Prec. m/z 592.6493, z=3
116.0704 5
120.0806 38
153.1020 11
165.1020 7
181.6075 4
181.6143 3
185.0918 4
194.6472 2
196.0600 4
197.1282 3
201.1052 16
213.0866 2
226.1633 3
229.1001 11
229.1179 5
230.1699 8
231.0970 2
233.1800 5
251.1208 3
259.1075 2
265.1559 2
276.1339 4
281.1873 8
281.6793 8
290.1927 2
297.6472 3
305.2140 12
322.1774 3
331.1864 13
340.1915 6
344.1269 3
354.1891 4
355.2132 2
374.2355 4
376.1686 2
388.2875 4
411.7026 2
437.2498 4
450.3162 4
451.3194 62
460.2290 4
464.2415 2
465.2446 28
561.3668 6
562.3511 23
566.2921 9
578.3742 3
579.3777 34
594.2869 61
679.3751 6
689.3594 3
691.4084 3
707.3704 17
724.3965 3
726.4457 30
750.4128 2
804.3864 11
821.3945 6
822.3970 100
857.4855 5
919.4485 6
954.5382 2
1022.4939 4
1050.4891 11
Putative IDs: {"(+304.21)-C(+57.02)EIDPMFQK(+304.21)": "very strong"}
Chemical formula: C66[13C]14H128N14[15N]4O22S2; Precursor error: +1.0 ppm; Backbone bonds with an ion: 8 of 8; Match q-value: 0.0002; From protein: Condensin complex subunit 2 (NCAPH, Q15003); Position in protein: 239-247; Protein's organism: Homo sapiens; Measured neutral mass: 1774.926 Da
Peak annotations: y1 (451.3194), y1^2 (226.1633), y2 (579.3777), y2^2 (290.1927), y3 (726.4457), y4 (857.4855), y5 (954.5382), b1 (465.2446), b2 (594.2869), b3 (707.3704), b4 (822.3970), b5 (919.4485), b6 (1050.4891), y2-18 (561.3668), y2-17 (562.3511), y2-17^2 (281.6793), y3-17^2 (355.2132), b3-18 (689.3594), b4-18 (804.3864), a1 (437.2498), a2 (566.2921), a3 (679.3751), a6 (1022.4939), internal-DP-28 (185.0918), internal-PM-28 (201.1052), internal-DP (213.0866), internal-PM (229.1001), internal-ID (229.1179), internal-FQ (276.1339), internal-DPM (344.1269), internal-PMF (376.1686), immonium F (120.0806), intact tag (305.2140)

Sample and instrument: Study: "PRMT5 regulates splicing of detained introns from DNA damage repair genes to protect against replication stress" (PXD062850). In terms of species, the sample is from Homo sapiens. The sample: material: Merkel cell carcinoma cells. The proteins had been digested by trypsin. For these measurements the instrument was Orbitrap Eclipse and fragmentation was done by HCD.